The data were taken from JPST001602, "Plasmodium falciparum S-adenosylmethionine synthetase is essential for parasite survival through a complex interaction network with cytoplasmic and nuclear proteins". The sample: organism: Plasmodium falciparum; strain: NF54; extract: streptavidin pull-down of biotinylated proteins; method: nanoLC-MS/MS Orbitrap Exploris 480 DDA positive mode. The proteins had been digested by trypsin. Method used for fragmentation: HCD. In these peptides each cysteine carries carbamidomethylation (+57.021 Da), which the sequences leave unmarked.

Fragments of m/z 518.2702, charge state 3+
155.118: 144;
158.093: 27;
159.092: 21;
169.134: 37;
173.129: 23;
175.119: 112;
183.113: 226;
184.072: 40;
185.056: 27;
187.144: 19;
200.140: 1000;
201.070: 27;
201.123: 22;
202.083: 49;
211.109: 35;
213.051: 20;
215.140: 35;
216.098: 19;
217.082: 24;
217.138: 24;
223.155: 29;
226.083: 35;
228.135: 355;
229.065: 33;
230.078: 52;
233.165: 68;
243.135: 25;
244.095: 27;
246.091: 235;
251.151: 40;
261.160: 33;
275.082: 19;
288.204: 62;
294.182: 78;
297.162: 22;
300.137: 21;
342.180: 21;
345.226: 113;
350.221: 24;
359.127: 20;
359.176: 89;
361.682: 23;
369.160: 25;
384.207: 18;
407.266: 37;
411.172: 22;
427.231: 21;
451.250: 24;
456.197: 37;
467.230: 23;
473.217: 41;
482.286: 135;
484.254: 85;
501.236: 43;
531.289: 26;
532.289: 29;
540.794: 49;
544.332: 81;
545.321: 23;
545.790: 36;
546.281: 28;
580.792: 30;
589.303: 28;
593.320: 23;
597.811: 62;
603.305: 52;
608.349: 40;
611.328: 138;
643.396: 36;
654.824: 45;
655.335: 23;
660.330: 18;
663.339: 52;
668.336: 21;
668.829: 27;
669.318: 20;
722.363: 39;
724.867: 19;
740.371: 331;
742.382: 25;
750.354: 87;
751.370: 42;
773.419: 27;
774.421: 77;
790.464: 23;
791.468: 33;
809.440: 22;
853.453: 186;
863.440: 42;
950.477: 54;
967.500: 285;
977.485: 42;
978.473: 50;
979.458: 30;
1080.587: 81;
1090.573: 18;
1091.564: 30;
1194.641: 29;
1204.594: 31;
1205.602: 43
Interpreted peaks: a2 200.140; b2 228.135; y6 740.371; y8 967.500; internal-MN 246.091; y7 853.453; y5 611.328; y4 482.286; y3 345.226; y1 175.119; b3 359.176; y8 2+ 484.254; y9 1080.587; y2 288.204; y10 2+ 597.811; y8-NH3 950.477; y11 2+ 663.339; y9 2+ 540.794; y11-NH3 2+ 654.824; b4 473.217; y6-H2O 722.363; b4-NH3 456.197; b2-NH3 211.109; internal-IE-CO 215.140; y10-NH3 2+ 589.303; y1-NH3 158.093; internal-IE 243.135; y6-H2O 2+ 361.682; y5-H2O 593.320; y5-H2O 2+ 297.162; internal-NLN 342.180; y7 2+ 427.231
Ranking:
1. NLMNLNIEEHGLR, probability 0.99
PTMs: none
Theoretical neutral mass: 1551.7828 Da
Precursor error: +3.9 ppm
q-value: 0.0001
Residues whose order the peaks leave open: N1-L2